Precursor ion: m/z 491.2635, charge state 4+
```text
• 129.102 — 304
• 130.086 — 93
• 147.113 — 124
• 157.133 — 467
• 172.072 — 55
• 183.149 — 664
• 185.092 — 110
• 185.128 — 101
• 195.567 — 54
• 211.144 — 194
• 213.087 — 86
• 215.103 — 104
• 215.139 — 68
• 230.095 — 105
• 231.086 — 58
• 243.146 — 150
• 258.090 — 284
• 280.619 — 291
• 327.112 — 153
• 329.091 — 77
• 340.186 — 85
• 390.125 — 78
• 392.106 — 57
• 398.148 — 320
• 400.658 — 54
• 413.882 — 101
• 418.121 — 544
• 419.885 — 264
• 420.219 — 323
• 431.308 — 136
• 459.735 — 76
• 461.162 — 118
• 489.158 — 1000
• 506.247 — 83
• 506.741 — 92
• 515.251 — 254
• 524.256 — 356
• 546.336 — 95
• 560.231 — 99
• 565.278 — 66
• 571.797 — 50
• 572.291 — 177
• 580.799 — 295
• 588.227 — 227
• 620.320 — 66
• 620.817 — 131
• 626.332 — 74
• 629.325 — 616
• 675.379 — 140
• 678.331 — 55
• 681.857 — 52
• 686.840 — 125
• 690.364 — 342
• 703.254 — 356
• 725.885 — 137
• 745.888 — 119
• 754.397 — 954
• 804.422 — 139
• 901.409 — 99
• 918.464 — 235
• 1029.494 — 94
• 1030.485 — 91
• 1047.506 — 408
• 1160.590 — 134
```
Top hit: ALGGGVGAGAGAPRRHPDFAK, 0.90
Modified residues: none
Molecular formula: C85H136N30O24
Theoretical neutral mass: 1961.0344 Da
Explained intensity: 23%
Bonds covered: 6 of 20
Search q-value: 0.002
Protein: Trithorax group protein osa (LOC113499557, A0A7E5W5B5)
Order not fixed by the main ion series: A1-L2, G3-V6, G9-A10, G11-A20
Labelled peaks: 147.113 is y1 +K | 626.332 is y11 2+ | 690.364 is y13 2+ +GA | 725.885 is y14 2+ +A | 754.397 is y15 2+ +G | 185.128 is b2 +AL | 129.102 is y1-H2O | 130.086 is y1-NH3 | 681.857 is y13-NH3 2+ | 745.888 is y15-NH3 2+ | 157.133 is a2 | 172.072 is internal GGG | 506.247 is internal RHPD

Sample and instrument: This one is from Trichoplusia ni. Conditions of this sample: strain: High Five cells; material: purified recombinant human UBR4/KCMF1/CALM1 complex with copurified insect proteins; extract: HisTrap affinity and size-exclusion purification. Digestion: trypsin. Spectra from Orbitrap Exploris 480, fragmentation method HCD.